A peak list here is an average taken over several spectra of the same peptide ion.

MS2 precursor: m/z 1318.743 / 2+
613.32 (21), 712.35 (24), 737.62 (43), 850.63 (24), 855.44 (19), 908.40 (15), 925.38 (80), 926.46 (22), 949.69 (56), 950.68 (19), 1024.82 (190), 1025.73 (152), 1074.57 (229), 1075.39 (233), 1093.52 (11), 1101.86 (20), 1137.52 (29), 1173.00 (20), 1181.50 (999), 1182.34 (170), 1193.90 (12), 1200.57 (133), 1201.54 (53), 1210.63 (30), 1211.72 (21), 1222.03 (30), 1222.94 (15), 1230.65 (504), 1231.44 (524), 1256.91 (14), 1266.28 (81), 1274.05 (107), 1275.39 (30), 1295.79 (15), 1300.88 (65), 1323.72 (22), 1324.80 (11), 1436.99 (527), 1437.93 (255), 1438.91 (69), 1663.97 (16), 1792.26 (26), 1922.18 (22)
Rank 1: [iTRAQ8plex]-K[iTRAQ8plex]LVC[Carbamidomethyl]TLLPEEEQVAAAVSA - 0.99
PTMs: an iTRAQ 8-plex tag on the N-terminus, an iTRAQ 8-plex tag on K1 and carbamidomethylation on C4
Chemical formula: C102[13C]14H198N28[15N]2O36S
Intensity explained: 62%
Bond coverage: 11 of 18
Protein: Glycine dehydrogenase (decarboxylating) 1, mitochondrial (GLDP1, Q94B78)
Species: Arabidopsis thaliana
Explained peaks: b1+ = 737.62; b2+ = 850.63; b3+ = 949.69; b3+ iso1 = 950.68; b13++ = 1074.57; b16++ = 1181.50; y12+ = 1200.57; y12+ iso1 = 1201.54; b5+ = 1210.63; b5+ iso1 = 1211.72; b17++ = 1230.65; b18++ = 1274.05; b6+ = 1323.72; b6+ iso1 = 1324.80; b7+ = 1436.99; b7+ iso1 = 1437.93; b10+ = 1792.26

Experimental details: Taxonomy: Arabidopsis thaliana. Fragmentation used: CID. Fragment m/z values are accurate only to about 0.5.